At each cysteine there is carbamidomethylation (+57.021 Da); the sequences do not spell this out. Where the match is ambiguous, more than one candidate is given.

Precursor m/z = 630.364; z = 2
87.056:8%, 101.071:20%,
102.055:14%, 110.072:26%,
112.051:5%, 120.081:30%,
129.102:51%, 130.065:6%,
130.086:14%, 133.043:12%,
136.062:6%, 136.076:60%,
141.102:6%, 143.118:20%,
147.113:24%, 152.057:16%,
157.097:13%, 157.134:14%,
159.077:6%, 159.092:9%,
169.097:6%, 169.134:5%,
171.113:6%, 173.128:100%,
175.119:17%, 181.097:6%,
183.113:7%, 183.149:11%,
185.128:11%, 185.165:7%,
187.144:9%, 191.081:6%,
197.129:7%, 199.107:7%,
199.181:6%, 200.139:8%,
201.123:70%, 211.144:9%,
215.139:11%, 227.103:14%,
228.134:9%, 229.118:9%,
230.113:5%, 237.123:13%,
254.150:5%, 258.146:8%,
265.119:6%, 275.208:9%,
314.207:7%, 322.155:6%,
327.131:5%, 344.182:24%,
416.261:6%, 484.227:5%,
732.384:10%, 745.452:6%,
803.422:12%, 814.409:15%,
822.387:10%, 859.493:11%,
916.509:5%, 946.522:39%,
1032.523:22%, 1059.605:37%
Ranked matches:
- SLLSNLDEIKK | 99%
Formula: C55H98N14O19
Calculated monoisotopic mass: 1258.7133 Da
Intensity explained: 41%
Backbone bonds with an ion: 6 of 10
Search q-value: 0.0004
From protein: Programmed cell death 6-interacting protein (Pdcd6ip, Q9WU78)
Protein positions: 554-564
Species: Mus musculus
Observed mass: 1258.713 Da
Order not shown by the fragments: S1-L2, L6-I9
Fragment matches: 173.128 (a2), 201.123 (b2), 129.102 (y1-H2O), 946.522 (y8), 1059.605 (y9), 147.113 (y1), 130.086 (y1-NH3), 102.055 (imm. E), 859.493 (y7), 275.208 (y2), 87.056 (imm. N), 183.113 (b2-H2O), 314.207 (b3), 745.452 (y6)

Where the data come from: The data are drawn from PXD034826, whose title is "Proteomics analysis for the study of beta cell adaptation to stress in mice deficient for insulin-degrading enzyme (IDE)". In terms of species, the sample is from Mus musculus. Proteins were proteolysed with trypsin. Acquired on timsTOF. Peaks come from MaxQuant's processed lists, in which most multiply charged fragments are given as 1+.